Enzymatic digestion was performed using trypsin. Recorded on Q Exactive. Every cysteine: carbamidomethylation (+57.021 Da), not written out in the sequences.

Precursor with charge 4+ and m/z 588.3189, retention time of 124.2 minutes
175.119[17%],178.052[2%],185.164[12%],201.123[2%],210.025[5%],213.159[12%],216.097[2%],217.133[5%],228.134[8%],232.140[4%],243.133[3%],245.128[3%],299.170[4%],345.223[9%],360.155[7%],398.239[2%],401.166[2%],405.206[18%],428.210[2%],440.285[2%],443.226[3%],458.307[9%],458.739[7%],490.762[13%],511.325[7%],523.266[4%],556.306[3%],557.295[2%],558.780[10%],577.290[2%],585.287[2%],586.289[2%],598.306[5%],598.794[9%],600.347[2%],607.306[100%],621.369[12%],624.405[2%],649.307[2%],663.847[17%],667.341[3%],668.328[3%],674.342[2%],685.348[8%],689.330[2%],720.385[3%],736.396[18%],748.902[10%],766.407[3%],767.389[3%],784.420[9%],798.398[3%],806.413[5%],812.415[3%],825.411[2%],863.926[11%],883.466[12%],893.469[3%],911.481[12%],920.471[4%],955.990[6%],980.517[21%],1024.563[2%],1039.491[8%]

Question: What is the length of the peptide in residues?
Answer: 21 amino acid residues.

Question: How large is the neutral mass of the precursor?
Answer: 2349.246 Da, obtained as 4 × (m/z − 1.00728).

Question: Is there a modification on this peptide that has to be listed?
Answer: No, none.

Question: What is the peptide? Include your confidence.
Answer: IVVQALDDGLLPAEHLGRYDR
ID confidence: confident, 99%
Also possible: nothing close

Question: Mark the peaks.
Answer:
y1	175.119
a2	185.164
b2	213.159
VQ internal	228.134
VQA internal	299.170
VVQA internal	398.239
LDDG internal	401.166
y10^3	405.206
QALD internal	428.210
b4	440.285
y7^2	458.739
b5	511.325
y8^2	523.266
y9^2	558.780
y10-H2O^2	598.306
y10-NH3^2	598.794
y10^2	607.306
b6	624.405
y5-NH3	649.307
y11^2	663.847
y12^2	720.385
y13^2	748.902
y14^2	806.413
y15^2	863.926
b9-H2O	893.469
b9	911.481
y16^2	920.471
y17^2	955.990
b10	1024.563

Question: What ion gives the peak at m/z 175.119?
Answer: That's y1 at m/z 175.119, in other words the last residue (R), charge 1+.

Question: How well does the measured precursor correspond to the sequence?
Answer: The calculated m/z comes out at 588.3183, for an error of +1.0 ppm.

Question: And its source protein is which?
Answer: Pyochelin synthetase PchE (pchE, G3XCV2), residues 1176 to 1196.

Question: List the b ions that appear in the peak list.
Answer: b2, b4, b5, b6, b9 and b10.